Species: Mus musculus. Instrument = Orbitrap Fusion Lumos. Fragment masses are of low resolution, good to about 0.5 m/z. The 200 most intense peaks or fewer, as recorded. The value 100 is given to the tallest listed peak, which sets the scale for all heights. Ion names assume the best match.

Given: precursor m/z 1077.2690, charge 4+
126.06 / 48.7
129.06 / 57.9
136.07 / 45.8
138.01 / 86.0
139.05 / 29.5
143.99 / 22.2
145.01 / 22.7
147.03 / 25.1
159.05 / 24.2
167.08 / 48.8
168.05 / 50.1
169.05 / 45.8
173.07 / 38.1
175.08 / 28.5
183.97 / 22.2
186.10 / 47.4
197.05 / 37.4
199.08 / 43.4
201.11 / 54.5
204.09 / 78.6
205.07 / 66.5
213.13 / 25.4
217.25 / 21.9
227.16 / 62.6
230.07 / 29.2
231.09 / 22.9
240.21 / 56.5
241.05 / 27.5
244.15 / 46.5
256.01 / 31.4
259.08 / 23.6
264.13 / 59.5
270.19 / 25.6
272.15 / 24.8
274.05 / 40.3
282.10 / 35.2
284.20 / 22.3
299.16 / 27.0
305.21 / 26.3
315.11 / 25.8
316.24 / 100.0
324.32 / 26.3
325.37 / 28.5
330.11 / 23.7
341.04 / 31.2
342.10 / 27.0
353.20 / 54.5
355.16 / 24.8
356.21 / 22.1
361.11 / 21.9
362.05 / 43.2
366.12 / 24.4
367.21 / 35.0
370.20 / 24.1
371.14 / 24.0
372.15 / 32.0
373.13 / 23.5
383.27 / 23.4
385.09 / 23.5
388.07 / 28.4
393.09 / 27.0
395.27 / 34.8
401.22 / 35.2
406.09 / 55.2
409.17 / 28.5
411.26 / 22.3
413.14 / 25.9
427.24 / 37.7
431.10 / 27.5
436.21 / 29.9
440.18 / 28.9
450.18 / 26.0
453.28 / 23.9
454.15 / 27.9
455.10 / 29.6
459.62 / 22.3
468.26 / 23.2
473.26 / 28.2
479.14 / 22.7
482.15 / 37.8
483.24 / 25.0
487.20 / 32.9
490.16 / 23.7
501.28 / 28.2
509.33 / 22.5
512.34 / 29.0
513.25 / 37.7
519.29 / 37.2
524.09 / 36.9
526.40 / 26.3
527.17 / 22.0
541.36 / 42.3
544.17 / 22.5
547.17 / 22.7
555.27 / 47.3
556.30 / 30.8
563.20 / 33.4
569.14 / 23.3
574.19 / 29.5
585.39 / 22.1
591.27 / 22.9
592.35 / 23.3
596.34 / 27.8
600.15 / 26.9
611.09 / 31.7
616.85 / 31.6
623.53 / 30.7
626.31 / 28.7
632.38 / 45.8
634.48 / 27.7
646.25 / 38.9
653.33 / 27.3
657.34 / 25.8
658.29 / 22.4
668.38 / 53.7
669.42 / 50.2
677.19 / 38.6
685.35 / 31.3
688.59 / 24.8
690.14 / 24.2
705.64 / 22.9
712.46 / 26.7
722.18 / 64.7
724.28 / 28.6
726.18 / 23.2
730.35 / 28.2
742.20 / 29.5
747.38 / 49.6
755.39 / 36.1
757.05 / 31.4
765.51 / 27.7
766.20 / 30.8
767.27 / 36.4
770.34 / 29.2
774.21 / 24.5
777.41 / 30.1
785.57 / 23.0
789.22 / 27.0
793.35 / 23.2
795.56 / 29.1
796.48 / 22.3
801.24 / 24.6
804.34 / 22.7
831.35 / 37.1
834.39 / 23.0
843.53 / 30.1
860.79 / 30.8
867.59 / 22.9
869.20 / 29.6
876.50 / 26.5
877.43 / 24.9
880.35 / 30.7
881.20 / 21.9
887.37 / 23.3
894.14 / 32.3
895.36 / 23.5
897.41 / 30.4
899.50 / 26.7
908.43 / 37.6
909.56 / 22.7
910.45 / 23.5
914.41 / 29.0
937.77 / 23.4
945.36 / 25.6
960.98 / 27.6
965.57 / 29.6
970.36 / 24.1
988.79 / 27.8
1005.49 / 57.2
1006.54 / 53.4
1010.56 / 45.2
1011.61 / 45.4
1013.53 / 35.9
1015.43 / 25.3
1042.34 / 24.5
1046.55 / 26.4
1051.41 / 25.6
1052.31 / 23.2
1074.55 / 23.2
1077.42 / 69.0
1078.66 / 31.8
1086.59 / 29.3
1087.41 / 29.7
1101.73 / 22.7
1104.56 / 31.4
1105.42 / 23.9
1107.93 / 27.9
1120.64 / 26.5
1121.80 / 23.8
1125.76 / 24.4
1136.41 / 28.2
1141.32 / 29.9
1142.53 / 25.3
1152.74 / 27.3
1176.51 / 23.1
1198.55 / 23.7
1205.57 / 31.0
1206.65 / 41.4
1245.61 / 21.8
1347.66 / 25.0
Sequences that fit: no peptide assigned
Observed mass: 4305.047 Da